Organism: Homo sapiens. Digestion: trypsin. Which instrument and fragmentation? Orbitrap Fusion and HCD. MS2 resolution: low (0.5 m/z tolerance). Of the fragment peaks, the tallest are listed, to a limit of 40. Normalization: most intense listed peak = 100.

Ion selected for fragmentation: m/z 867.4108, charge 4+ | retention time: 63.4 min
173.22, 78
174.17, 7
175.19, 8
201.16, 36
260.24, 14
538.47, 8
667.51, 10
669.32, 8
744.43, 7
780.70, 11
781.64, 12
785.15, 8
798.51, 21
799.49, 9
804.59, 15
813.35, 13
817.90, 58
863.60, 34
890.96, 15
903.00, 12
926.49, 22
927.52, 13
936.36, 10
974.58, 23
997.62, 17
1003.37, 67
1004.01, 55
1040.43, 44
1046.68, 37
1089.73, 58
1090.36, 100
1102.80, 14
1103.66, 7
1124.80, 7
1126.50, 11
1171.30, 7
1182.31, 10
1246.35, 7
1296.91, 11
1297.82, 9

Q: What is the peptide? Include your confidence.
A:
#1 SIMQSNTLTKDEDVQRDLEHSLQMEAYER (confidence 99%)

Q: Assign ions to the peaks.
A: 175.19 = y1+ | 538.47 = y4+ | 667.51 = y5+ | 798.51 = y6+ | 926.49 = y7+ | 1126.50 = y9+ | 1124.80 = y18++ | 1182.31 = y19++ | 1246.35 = y20++ | 1296.91 = y21++ | 936.36 = y23+++ | 974.58 = y24+++ | 1003.37 = y25+++ | 1089.73 = y27+++ | 201.16 = b2+ | 1102.80 = b19++ | 1171.30 = b20++ | 173.22 = a2+ | 799.49 = y6+ iso1 | 927.52 = y7+ iso1

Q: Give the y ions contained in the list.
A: y1, y4, y5, y6, y7, y9, y18, y19, y20, y21, y23, y24, y25 and y27.

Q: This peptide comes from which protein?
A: Serine/threonine-protein kinase MRCK beta (CDC42BPB, Q9Y5S2), residues 417 to 445.